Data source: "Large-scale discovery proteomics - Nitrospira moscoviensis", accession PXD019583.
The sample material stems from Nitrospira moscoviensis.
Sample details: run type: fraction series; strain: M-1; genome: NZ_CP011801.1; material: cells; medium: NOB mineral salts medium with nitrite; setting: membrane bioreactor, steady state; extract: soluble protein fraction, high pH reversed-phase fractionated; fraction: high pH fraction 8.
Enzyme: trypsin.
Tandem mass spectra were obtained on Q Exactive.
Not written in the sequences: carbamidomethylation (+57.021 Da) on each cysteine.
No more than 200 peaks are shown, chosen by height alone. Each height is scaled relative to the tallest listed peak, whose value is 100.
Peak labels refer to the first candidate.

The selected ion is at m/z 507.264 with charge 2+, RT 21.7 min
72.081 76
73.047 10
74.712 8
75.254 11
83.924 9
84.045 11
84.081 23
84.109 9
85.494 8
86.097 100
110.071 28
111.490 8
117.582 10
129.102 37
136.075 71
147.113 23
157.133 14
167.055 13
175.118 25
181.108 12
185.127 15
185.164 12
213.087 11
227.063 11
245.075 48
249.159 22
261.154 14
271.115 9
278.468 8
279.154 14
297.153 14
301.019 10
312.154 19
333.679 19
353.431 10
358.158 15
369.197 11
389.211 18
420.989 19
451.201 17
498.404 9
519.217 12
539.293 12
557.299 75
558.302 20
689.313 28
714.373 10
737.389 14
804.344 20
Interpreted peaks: y1+ +K at 147.113; y2+ +N at 261.154; y4+ +GA at 389.211; y6+ +PA at 557.299; y6++ at 279.154; b2+ +ED at 245.075; b3+ +I at 358.158; y1-H2O+ at 129.102; b2-H2O+ at 227.063; internal PAGA at 297.153; Imm-V at 72.081; Imm-E-H2O at 84.045; Imm-K-NH3 at 84.081; Imm-L/I at 86.097; y6+ M+1 at 558.302
Candidate: EDIVPAGANK 0.99
Elemental formula: C43H72N12O16
Intensity explained: 49%
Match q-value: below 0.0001